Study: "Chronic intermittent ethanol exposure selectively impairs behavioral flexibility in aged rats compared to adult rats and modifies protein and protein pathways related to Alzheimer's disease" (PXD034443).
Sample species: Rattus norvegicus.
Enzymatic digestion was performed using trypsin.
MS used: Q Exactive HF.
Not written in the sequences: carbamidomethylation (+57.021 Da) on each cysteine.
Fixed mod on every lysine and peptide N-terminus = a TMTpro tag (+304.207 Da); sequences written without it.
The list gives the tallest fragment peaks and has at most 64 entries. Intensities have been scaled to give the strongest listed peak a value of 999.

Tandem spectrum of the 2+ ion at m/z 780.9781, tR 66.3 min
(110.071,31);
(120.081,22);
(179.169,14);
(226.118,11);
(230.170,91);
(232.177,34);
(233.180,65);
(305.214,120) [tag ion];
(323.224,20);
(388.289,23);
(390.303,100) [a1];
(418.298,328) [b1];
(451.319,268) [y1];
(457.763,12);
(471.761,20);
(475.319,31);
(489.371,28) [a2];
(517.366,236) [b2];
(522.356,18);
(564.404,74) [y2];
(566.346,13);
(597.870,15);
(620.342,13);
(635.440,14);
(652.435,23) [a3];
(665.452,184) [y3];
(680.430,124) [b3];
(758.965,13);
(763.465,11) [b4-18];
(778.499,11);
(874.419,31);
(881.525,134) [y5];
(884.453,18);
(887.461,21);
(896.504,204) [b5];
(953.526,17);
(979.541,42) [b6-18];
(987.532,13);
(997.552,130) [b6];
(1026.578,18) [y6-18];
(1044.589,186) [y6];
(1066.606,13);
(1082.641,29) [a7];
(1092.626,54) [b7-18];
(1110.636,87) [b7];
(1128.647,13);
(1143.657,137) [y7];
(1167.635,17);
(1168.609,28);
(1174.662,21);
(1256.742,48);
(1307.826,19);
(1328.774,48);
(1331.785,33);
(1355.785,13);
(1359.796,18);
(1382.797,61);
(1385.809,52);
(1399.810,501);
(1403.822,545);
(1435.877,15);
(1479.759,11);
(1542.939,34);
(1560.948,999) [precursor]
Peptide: LVYTDTIK
Confidence in the match: 99%
Modified residues: only the fixed ones
Precursor error: -0.2 ppm
Share of listed intensity explained: 63%
Backbone bonds with an ion: 6 of 7
Measured neutral mass: 1559.942 Da